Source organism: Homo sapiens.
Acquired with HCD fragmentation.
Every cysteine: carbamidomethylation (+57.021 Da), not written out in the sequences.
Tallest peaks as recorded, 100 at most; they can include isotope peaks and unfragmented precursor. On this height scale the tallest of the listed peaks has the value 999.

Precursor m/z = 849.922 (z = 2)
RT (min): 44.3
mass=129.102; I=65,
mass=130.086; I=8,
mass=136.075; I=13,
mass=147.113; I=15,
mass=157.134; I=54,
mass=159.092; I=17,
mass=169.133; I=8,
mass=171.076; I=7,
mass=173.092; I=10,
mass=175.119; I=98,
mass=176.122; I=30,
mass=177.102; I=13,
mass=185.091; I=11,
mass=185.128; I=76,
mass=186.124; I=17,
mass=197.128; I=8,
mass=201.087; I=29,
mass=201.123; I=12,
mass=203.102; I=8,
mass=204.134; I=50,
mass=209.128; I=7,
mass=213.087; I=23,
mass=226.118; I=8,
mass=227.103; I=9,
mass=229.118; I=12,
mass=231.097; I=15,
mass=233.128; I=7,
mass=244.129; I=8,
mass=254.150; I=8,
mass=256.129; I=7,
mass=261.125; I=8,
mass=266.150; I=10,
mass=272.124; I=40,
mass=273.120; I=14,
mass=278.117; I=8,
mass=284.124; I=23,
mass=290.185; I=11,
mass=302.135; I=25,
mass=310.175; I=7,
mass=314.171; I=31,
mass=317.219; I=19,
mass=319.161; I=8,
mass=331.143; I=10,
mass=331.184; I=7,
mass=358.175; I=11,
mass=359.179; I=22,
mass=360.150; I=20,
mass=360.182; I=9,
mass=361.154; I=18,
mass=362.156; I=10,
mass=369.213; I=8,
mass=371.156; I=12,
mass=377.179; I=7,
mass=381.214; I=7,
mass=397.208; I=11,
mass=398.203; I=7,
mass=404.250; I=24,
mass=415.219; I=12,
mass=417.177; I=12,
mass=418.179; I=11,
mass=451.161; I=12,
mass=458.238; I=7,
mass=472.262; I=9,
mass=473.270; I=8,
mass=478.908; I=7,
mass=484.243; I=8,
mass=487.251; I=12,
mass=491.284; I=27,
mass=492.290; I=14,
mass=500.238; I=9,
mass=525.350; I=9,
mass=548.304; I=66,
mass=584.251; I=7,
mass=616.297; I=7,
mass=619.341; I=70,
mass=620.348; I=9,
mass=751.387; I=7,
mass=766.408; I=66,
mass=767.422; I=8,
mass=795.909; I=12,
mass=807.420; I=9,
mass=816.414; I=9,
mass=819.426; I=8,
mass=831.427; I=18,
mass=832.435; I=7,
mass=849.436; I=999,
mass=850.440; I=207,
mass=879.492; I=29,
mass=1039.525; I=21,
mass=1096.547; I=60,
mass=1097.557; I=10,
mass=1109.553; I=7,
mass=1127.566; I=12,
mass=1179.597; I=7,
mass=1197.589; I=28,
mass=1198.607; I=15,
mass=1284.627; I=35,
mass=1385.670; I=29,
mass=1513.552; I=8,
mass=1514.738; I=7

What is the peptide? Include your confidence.
IAETSTGCLFAGSSLGK
Estimated confidence: 99%
Not ruled out: none

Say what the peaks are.
y1-H2O 129.102 | y1-NH3 130.086 | y1 147.113 | a2 157.134 | internal-AE-CO 173.092 | b2 185.128 | y2-H2O 186.124 | internal-AE 201.087 | internal-SL 201.123 | internal-ET-CO 203.102 | y2 204.134 | internal-ET-H2O 213.087 | internal-ET 231.097 | internal-AET-H2O 284.124 | internal-AET 302.135 | b3 314.171 | y3 317.219 | internal-GCL 331.143 | b4-H2O 397.208 | y4 404.250 | b4 415.219 | b5-H2O 484.243 | y5 491.284 | y5 13C 492.290 | y6 548.304 | y7 619.341 | y7 13C 620.348 | y8 766.408 | y9 879.492 | y10 1039.525 | y11 1096.547 | y11 13C 1097.557 | y12 1197.589 | y13 1284.627 | y14 1385.670